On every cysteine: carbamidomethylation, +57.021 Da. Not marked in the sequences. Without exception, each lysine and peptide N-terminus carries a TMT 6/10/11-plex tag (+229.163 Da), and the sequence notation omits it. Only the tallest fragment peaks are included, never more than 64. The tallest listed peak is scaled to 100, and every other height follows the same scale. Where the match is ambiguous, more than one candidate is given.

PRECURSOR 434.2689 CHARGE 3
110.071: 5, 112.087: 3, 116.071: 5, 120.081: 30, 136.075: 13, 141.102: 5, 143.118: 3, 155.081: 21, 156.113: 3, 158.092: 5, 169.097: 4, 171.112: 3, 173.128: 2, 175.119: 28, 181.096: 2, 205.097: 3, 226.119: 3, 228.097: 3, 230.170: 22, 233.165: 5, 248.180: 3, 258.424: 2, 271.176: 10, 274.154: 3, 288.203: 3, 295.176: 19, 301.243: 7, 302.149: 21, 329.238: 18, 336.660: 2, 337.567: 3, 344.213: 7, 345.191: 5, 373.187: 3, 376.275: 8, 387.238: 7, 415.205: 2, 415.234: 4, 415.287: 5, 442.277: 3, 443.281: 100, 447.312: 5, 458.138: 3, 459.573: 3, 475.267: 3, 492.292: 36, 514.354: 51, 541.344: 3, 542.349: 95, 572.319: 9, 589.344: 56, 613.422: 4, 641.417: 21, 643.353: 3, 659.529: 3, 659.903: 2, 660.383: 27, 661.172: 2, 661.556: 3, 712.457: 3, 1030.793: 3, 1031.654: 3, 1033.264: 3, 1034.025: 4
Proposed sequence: VNVVAPGFIR, secure
Elemental formula: C58[13C]4H102N15[15N]O14
Theoretical neutral mass: 1299.7866 Da
Intensity explained: 84%
Bond coverage: 8 of 9
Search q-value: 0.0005
Source protein: 3-oxoacyl-[acyl-carrier-protein] reductase (Cbr4, Q91VT4)
Measured neutral mass: 1299.785 Da
Order taken from the database: G7-F8
Peak labels:
112.087: immonium R-NH3
120.081: immonium F
141.102: internal-AP-CO
143.118: internal-VA-CO
155.081: internal-PG
158.092: y1-NH3
169.097: internal-AP
171.112: internal-VA
175.119: y1
205.097: internal-GF
226.119: internal-APG
230.170: tag ion
271.176: y2-NH3
288.203: y2
295.176: y5^2
301.243: a1
302.149: internal-PGF
329.238: b1
373.187: internal-APGF
415.234: internal-PGFI
415.287: a2
443.281: b2
475.267: y4-NH3
492.292: y4
514.354: a3
542.349: b3
572.319: y5-NH3
589.344: y5
613.422: a4
641.417: b4
643.353: y6-NH3
660.383: y6
712.457: b5

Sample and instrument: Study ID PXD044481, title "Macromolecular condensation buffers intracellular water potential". Taxonomy: Mus musculus. Proteins were subjected to digestion with trypsin. For these measurements the instrument was Q Exactive and fragmentation was done by HCD.